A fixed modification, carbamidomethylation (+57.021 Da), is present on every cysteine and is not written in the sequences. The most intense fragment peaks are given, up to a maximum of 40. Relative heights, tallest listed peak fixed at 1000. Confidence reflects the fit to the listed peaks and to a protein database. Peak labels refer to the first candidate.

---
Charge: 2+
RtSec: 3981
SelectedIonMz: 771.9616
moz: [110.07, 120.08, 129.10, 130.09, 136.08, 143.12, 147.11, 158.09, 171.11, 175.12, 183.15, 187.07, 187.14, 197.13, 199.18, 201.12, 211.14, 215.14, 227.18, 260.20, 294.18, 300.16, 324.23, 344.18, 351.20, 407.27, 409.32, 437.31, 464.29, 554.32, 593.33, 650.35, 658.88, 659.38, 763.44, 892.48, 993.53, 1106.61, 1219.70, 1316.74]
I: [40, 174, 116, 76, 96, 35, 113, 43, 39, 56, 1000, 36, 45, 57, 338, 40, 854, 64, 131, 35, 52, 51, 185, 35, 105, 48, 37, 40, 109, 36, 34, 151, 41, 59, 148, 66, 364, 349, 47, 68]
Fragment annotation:
mz,ion
147.11,y1 +K
294.18,y2 +F
351.20,y3 +G
464.29,y4 +L
593.33,y5 +E
650.35,y6 +G
763.44,y7 +L
892.48,y8 +E
993.53,y9 +T
1106.61,y10 +I
1219.70,y11 +I
1316.74,y12 +P
658.88,y12++
227.18,b2 +LL
324.23,b3 +P
437.31,b4 +I
129.10,y1-H2O
130.09,y1-NH3
199.18,a2
409.32,a4
143.12,LG-CO internal
171.11,LG internal
183.15,LP-CO internal
187.07,GE internal
187.14,IT-CO internal
197.13,IT-H2O internal
211.14,LP internal
215.14,IT internal
300.16,ELG internal
344.18,ITE internal
554.32,PIITE internal
120.08,imm(F)
659.38,y12++ isotope
Top hit: LLPIITELGELGFK 99%
Mods: none
Chemical formula: C74H123N15O20
Monoisotopic mass: 1541.9069 Da
Cleavages seen: 12 of 13
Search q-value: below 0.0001
Protein match: 23S rRNA (guanosine-2'-O-)-methyltransferase RlmB (rlmB, B6EMP7)
Location: 37-50
Measured neutral mass: 1541.909 Da
Order not fixed by the main ion series: none

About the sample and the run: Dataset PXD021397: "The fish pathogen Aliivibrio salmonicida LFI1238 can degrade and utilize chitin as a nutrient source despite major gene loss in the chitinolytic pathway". Biological source: Aliivibrio salmonicida LFI1238. Conditions of this sample: strain: LFI1238; medium: minimal medium with 1% beta-chitin as sole carbon source; time: mid-exponential phase. Protein cleavage by trypsin. Instrument: Q Exactive (fragmentation by HCD).